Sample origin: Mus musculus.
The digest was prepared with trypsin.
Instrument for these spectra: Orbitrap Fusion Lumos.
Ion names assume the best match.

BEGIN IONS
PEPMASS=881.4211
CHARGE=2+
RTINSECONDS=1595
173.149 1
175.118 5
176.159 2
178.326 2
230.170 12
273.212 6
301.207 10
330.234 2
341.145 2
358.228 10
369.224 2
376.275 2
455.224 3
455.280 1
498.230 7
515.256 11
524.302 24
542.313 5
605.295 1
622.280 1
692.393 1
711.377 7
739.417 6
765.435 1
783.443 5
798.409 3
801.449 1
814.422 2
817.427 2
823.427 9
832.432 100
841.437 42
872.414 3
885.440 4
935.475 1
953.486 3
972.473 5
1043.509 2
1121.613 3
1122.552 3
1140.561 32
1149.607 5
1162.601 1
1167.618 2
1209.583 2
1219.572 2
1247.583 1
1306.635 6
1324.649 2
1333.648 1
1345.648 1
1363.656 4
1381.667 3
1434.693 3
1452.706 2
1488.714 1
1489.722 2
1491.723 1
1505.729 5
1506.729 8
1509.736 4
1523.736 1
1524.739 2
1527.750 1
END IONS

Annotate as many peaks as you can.
175.12 (y1), 230.17 (tag ion), 273.21 (a1), 301.21 (b1), 330.23 (a2), 341.15 (internal PGGE), 358.23 (b2), 455.28 (b3), 498.23 (y5-NH3), 515.26 (y5), 524.30 (b4-H3PO4), 605.30 (y13-H3PO4++), 622.28 (b4), 692.39 (b6-H3PO4), 711.38 (y7), 798.41 (y8), 832.43 (p-H3PO4++), 872.41 (p-H2O++), 885.44 (y9), 953.49 (b9-H3PO4), 972.47 (y10), 1043.51 (y11), 1122.55 (y12-H2O), 1140.56 (y12), 1149.61 (b11-H3PO4), 1209.58 (y13-H3PO4), 1247.58 (b11), 1306.64 (y14-H3PO4), 1363.66 (y15-H3PO4)

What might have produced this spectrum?
- (+229.16)-AGPS(+79.97)PASSSPVPGGER	99%

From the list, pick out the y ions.
y1, y5, y7, y8, y9, y10, y11 and y12.